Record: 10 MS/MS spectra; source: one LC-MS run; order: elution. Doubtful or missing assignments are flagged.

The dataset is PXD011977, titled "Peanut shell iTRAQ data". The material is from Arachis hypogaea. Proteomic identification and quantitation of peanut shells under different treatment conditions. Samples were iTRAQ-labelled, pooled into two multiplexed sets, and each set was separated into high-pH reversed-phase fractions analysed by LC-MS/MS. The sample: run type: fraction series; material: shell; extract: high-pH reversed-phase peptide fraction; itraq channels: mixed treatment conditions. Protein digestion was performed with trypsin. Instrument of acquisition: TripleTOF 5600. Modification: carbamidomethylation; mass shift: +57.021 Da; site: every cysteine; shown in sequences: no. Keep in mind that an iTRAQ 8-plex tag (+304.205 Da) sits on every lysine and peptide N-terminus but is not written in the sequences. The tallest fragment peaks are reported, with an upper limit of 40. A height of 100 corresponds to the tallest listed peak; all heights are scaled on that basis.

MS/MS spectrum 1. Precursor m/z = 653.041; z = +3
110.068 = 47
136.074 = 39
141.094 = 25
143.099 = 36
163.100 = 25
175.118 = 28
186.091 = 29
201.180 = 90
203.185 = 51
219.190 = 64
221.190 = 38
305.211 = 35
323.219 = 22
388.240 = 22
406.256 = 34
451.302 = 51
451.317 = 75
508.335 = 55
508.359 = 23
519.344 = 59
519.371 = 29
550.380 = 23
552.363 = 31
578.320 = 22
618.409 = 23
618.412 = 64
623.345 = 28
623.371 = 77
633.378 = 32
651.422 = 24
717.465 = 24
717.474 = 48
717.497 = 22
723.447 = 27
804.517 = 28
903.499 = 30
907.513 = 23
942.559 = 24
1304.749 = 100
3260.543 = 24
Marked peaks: 451.317 is y1+ +K | 508.335 is y2+ +G | 623.371 is y3+ +N(deam) | 907.513 is y6+ +GQV | 406.256 is b1+ +T | 519.344 is b2+ +I | 618.412 is b3+ +V | 717.474 is b4+ +V | 804.517 is b5+ +S | 305.211 is intact tag
Hits: {"TIVVSSSAGQVN(deam)GK selected as M+1": "fairly confident, 90%"}

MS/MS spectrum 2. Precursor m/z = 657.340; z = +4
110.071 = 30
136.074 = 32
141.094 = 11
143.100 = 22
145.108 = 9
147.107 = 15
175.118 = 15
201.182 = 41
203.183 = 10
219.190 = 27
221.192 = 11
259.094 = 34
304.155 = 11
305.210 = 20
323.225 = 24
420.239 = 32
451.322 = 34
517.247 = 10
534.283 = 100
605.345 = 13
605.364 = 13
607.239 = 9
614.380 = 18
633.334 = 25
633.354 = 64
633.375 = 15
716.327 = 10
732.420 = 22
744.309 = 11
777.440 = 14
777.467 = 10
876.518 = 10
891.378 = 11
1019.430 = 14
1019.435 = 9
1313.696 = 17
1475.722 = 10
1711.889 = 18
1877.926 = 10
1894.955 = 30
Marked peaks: 451.322 is y1+ +K | 614.380 is y2+ +Y | 777.440 is y3+ +Y | 876.518 is y4+ +V | 1894.955 is y12+ | 420.239 is b1+ +N(deam) | 534.283 is b2+ +N | 633.354 is b3+ +V | 732.420 is b4+ +V | 1475.722 is b10+ | 1877.926 is y12-NH3+ | 517.247 is b2-NH3+ | 605.364 is a3+ | 744.309 is int(PEHNEH) | 110.071 is immonium H | 136.074 is immonium Y
Hits: {"N(deam)NVVPEHNEHFQVYYK": "fairly confident, 95%"}

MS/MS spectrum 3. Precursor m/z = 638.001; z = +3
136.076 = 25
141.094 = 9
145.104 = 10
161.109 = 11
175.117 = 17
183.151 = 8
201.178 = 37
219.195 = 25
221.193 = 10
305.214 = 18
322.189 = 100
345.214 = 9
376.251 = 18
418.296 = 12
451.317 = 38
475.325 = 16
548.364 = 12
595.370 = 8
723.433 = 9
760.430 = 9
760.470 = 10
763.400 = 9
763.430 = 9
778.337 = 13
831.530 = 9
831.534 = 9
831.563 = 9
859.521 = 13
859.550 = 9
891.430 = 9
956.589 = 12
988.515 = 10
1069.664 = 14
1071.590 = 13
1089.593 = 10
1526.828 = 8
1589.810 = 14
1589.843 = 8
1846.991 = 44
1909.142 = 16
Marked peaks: 175.117 is y1+ +R | 322.189 is y2+ +F | 418.296 is b1+ +L | 345.214 is b3++ +RD | 859.521 is b5+ +GL | 956.589 is b6+ +P | 1069.664 is b7+ +L | 1589.810 is b11+ | 778.337 is y6-CH4SO+ | 831.534 is a5+ | 305.214 is intact tag
Hits: {"LRDGLPLM(ox)EEDFR selected as M+1": "confident, 99%"}

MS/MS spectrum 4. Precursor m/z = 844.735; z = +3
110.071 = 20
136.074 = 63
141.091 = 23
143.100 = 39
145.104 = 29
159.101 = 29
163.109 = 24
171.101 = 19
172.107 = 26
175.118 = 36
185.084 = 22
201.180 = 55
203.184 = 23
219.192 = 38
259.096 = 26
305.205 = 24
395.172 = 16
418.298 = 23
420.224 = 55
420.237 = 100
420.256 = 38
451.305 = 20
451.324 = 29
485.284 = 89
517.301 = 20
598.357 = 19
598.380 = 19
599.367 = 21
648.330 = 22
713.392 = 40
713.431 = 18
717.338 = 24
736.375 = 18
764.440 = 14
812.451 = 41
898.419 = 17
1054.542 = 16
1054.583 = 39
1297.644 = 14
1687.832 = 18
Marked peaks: 175.118 is y1+ +R | 485.284 is y4+ +PVN | 598.357 is y5+ +L | 713.392 is y6+ +D | 812.451 is y7+ +V | 1054.583 is y10+ +GGQ | 420.237 is b1+ +D | 517.301 is b2+ +P | 648.330 is b3+ +M | 898.419 is b5+ +SY | 136.074 is immonium Y
Hits: {"DPMSYN(deam)GASSYGGQVDLPVNR": "tentative, 55%", "DPMSYNGASSYGGQVDLPVNR selected as M+1": "doubtful, 35%"}

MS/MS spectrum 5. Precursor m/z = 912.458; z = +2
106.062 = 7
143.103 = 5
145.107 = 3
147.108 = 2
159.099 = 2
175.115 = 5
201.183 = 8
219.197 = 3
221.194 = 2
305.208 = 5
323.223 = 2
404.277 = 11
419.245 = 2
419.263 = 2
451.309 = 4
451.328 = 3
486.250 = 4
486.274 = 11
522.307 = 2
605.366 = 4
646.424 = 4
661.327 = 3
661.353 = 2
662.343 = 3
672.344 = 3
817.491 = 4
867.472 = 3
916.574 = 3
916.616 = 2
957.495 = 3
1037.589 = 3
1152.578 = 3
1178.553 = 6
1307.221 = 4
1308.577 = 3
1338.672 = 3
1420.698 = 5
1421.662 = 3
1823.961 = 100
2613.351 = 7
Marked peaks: 486.274 is y4+ | 672.344 is y6+ +AD | 957.495 is y9+ +GLN(deam) | 419.263 is b1+ +N | 867.472 is b4+ +WYV | 1037.589 is b6+ +GL | 1338.672 is b9+ +N(deam)AD | 1823.961 is parent+
Hits: {"NWYVGLN(deam)ADPVDR": "tentative, 55%", "NWYVGLNADPVDR selected as M+1": "doubtful, 5%"}

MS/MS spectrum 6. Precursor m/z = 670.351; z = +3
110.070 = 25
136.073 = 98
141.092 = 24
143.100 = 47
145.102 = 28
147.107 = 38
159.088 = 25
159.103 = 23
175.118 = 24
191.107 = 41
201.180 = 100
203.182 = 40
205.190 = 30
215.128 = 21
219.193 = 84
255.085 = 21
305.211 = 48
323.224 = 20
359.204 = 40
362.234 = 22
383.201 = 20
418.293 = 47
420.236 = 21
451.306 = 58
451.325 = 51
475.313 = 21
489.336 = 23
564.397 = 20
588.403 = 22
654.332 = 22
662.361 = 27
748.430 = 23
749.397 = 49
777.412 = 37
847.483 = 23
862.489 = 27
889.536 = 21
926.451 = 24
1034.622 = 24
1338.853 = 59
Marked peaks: 175.118 is y1+ +R | 420.236 is b1+ +D | 749.397 is b4+ +SIE | 862.489 is b5+ +L | 383.201 is y4-NH3+ | 136.073 is immonium Y | 305.211 is intact tag
Hits: {"DSIELVGGVGYDVPAGR selected as M+1": "leaning, 65%"}

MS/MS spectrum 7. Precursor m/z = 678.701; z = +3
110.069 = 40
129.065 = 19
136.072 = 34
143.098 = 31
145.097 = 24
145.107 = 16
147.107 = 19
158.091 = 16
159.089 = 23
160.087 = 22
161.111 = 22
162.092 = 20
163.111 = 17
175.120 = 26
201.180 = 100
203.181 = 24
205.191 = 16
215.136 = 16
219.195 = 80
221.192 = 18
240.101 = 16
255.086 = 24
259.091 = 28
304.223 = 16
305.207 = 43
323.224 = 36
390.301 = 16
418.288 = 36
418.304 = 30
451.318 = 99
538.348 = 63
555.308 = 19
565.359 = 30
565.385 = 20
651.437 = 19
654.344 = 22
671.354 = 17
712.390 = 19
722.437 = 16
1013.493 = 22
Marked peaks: 451.318 is y1+ +K | 538.348 is y2+ +S | 651.437 is y3+ +L | 418.304 is b1+ +L | 565.359 is b2+ +F | 712.390 is b3+ +M(ox) | 1013.493 is b6+ +EN(deam)G | 390.301 is a1+
Hits: {"LFM(ox)EN(deam)GIEQLSK": "fairly confident, 95%"}

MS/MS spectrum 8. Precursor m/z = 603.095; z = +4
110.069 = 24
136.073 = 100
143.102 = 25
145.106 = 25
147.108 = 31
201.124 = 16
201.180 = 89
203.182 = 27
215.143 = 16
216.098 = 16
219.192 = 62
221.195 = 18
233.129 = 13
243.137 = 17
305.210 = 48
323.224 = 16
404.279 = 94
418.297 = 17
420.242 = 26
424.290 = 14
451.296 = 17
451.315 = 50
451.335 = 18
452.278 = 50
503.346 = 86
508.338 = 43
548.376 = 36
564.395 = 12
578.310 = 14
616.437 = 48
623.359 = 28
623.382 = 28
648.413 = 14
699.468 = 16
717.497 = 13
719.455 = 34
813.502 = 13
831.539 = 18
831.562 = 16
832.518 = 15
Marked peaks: 451.315 is y1+ +K | 508.338 is y2+ +G | 623.359 is y3+ +D | 404.279 is b1+ +V | 503.346 is b2+ +V | 616.437 is b3+ +I | 699.468 is b4-H2O+ | 813.502 is b5-H2O+ | 305.210 is intact tag
Hits: {"VVITNLEANSVIEVDGK selected as M+1": "tentative, 55%", "VVITNLEAN(deam)SVIEVDGK": "doubtful, 15%", "VVITN(deam)LEANSVIEVDGK": "doubtful, 15%"}

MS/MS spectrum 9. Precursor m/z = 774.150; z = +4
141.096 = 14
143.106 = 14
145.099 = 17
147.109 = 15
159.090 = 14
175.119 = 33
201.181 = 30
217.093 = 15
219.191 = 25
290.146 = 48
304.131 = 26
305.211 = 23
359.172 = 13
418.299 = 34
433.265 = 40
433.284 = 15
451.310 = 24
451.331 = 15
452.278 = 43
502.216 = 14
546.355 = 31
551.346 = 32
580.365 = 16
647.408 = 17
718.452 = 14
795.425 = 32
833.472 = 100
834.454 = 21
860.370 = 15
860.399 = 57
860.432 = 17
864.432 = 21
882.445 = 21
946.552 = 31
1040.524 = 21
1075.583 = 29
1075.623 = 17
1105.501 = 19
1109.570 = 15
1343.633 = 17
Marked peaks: nothing assigned
Hits: no reliable match

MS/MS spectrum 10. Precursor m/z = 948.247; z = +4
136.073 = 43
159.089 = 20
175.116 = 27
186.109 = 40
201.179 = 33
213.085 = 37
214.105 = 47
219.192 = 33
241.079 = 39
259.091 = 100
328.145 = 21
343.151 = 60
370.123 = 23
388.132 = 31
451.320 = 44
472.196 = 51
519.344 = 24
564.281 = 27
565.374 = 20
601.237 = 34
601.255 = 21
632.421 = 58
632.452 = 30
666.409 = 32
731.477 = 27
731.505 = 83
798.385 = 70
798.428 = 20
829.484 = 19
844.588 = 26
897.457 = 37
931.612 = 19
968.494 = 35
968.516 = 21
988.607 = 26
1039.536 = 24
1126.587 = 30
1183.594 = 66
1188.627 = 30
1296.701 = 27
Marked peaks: 451.320 is y1+ +K | 666.409 is y3+ +TN | 829.484 is y4+ +Y | 1188.627 is y7+ +PDF | 519.344 is b2+ +TL | 632.421 is b3+ +L | 731.505 is b4+ +V | 844.588 is b5+ +L | 931.612 is b6+ +S
Hits: {"TLLVLSGVTSLETLQSPN(deam)NSIQPDFYTNK selected as M+1": "doubtful, 35%", "TLLVLSGVTSLETLQSPN(deam)N(deam)SIQPDFYTNK": "doubtful, 15%", "TLLVLSGVTSLETLQ(deam)SPNNSIQPDFYTNK selected as M+1": "doubtful, 10%", "TLLVLSGVTSLETLQ(deam)SPNN(deam)SIQPDFYTNK": "doubtful, 5%"}